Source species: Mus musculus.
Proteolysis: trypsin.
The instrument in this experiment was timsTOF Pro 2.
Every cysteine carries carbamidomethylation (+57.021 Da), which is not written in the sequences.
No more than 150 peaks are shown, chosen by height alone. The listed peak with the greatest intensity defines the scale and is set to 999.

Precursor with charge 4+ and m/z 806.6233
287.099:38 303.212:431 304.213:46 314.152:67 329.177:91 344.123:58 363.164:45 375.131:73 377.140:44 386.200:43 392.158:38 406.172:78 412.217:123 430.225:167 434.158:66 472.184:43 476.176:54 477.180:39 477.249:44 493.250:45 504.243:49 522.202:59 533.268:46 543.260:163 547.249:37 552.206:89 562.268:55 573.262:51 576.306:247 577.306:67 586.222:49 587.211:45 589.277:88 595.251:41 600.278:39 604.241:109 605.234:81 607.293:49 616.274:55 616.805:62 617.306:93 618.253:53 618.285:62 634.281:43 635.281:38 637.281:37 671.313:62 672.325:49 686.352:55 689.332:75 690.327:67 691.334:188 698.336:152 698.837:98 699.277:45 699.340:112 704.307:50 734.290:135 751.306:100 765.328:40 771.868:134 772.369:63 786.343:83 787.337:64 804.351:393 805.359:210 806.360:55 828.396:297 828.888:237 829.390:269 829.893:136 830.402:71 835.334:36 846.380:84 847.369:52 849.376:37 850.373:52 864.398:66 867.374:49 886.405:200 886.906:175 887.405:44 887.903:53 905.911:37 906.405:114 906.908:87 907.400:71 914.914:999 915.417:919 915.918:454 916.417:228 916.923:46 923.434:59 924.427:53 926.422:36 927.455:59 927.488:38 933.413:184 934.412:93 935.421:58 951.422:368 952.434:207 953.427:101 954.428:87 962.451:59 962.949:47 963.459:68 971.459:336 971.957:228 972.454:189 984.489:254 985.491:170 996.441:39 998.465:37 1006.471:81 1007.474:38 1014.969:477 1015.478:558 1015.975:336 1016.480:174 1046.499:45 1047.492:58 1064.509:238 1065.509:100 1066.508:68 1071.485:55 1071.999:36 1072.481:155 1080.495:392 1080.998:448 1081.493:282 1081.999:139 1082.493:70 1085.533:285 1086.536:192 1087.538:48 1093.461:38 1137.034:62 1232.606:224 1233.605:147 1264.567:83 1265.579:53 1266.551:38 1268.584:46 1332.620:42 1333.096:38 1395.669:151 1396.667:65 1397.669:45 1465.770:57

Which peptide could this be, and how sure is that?
TVQTMGADFIMSLGDNFYFTGVHDASDKR
Estimated probability: 99%

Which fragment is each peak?
287.10 internal GDN | 303.21 y2 | 304.21 y2 13C | 329.18 b3 | 375.13 internal MGAD | 412.22 b4-H2O | 430.23 b4 | 543.26 y10^2+ | 576.31 y5 | 577.31 y5 13C | 600.28 b6-H2O | 616.81 y11^2+ | 617.31 y11^2+ 13C | 618.29 b6 | 671.31 b7-H2O | 689.33 b7 | 691.33 y6 | 698.34 y12^2+ | 698.84 y12^2+ 13C | 699.34 y12^2+ 13C2 | 771.87 y13^2+ | 772.37 y13^2+ 13C | 786.34 b8-H2O | 787.34 b8-NH3 | 804.35 b8 | 805.36 b8 13C | 806.36 b8 13C2 | 828.40 y7 | 886.41 y15^2+ | 886.91 y15^2+ 13C | 887.41 y15^2+ 13C2 | 887.90 y15^2+ 13C3 | 905.91 y16-H2O^2+ | 906.41 y16-NH3^2+ | 906.91 y16-NH3^2+ 13C | 914.91 y16^2+ | 915.42 y16^2+ 13C | 915.92 y16^2+ 13C2 | 916.42 y16^2+ 13C3 | 927.46 y8 | 933.41 b9-H2O | 934.41 b9-H2O 13C | 935.42 b9-H2O 13C2 | 951.42 b9 | 952.43 b9 13C | 962.45 y17-H2O^2+ | 962.95 y17-H2O^2+ 13C | 963.46 y17-H2O^2+ 13C2 | 971.46 y17^2+ | 971.96 y17^2+ 13C | 972.45 y17^2+ 13C2 | 984.49 y9 | 985.49 y9 13C | 1006.47 y18-NH3^2+ | 1014.97 y18^2+ | 1015.48 y18^2+ 13C | 1015.98 y18^2+ 13C2 | 1016.48 y18^2+ 13C3 | 1046.50 b10-H2O | 1047.49 b10-NH3 | 1064.51 b10 | 1065.51 b10 13C | 1066.51 b10 13C2 | 1071.49 y19-H2O^2+ | 1080.50 y19^2+ | 1081.00 y19^2+ 13C | 1081.49 y19^2+ 13C2 | 1082.00 y19^2+ 13C3 | 1085.53 y10 | 1086.54 y10 13C | 1087.54 y10 13C2 | 1137.03 y20^2+ | 1232.61 y11 | 1233.61 y11 13C | 1264.57 b12-H2O | 1265.58 b12-H2O 13C | 1395.67 b13 | 1396.67 b13 13C | 1397.67 b13 13C2

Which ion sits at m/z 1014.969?
m/z 1014.969 = y18^2+; the last 18 residues (SLGDNFYFTGVHDASDKR), charge 2+.

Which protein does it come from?
Tartrate-resistant acid phosphatase type 5 (Acp5, Q05117), residues 59 to 87; it is shared, with other genes numbering 1.